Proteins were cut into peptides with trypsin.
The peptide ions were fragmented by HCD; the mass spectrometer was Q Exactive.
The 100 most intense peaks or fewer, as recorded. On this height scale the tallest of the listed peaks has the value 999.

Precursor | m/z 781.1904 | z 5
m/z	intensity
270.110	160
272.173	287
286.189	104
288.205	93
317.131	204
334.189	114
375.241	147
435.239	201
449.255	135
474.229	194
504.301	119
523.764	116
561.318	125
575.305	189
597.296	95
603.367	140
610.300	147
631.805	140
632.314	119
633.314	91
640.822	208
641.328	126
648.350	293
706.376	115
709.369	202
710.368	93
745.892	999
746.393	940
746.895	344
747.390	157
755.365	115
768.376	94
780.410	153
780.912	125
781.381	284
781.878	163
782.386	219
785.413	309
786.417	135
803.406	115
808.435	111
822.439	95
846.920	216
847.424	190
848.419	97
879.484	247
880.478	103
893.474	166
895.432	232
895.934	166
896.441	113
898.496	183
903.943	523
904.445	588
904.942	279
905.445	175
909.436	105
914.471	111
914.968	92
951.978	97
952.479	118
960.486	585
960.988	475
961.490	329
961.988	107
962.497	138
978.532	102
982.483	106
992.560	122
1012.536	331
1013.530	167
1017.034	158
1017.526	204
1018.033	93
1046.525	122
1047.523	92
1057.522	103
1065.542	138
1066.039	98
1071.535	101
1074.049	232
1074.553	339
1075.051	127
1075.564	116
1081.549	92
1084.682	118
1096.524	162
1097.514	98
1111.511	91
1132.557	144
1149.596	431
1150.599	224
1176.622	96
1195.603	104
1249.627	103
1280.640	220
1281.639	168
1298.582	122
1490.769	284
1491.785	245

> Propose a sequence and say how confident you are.
C[+57.0215]VFEPHVVAVC[+57.0215]AGTEVNLLNSDPIMHNLHSWSIR
Confidence: firm

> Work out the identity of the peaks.
m/z 288.205: y2+
m/z 334.189: internal-PHV
m/z 375.241: y3+
m/z 561.318: y4+
m/z 575.305: y9++
m/z 603.367: internal-PHVVAV
m/z 640.822: y10++
m/z 641.328: y10++ isotope
m/z 648.350: y5+
m/z 706.376: internal-PIMHNL
m/z 745.892: y12++
m/z 746.393: y12++ isotope
m/z 746.895: y12++ 2nd isotope
m/z 747.390: y12++ 3rd isotope
m/z 755.365: b14-H2O++
m/z 768.376: y6-NH3+
m/z 785.413: y6+
m/z 786.417: y6+ isotope
m/z 803.406: y13++
m/z 846.920: y14++
m/z 847.424: y14++ isotope
m/z 895.432: y15-NH3++
m/z 895.934: y15-NH3++ isotope
m/z 896.441: y15-NH3++ 2nd isotope
m/z 898.496: y7+
m/z 903.943: y15++
m/z 904.445: y15++ isotope
m/z 904.942: y15++ 2nd isotope
m/z 905.445: y15++ 3rd isotope
m/z 951.978: y16-NH3++
m/z 952.479: y16-NH3++ isotope
m/z 960.486: y16++
m/z 960.988: y16++ isotope
m/z 961.490: y16++ 2nd isotope
m/z 961.988: y16++ 3rd isotope
m/z 1012.536: y8+
m/z 1013.530: y8+ isotope
m/z 1017.034: y17++
m/z 1017.526: y17++ isotope
m/z 1018.033: y17++ 2nd isotope
m/z 1065.542: y18-NH3++
m/z 1066.039: y18-NH3++ isotope
m/z 1074.049: y18++
m/z 1074.553: y18++ isotope
m/z 1075.051: y18++ 2nd isotope
m/z 1132.557: y9-NH3+
m/z 1149.596: y9+
m/z 1150.599: y9+ isotope
m/z 1280.640: y10+
m/z 1281.639: y10+ isotope
m/z 1490.769: y12+
m/z 1491.785: y12+ isotope

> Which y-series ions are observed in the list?
y2, y3, y4, y5, y6, y7, y8, y9, y10, y12, y13, y14, y15, y16, y17 and y18.

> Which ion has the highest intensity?
The peak at m/z 745.892 is assigned to y12++, which represents the last 12 residues (PIMHNLHSWSIR), charge 2+.

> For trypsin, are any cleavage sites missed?
Zero.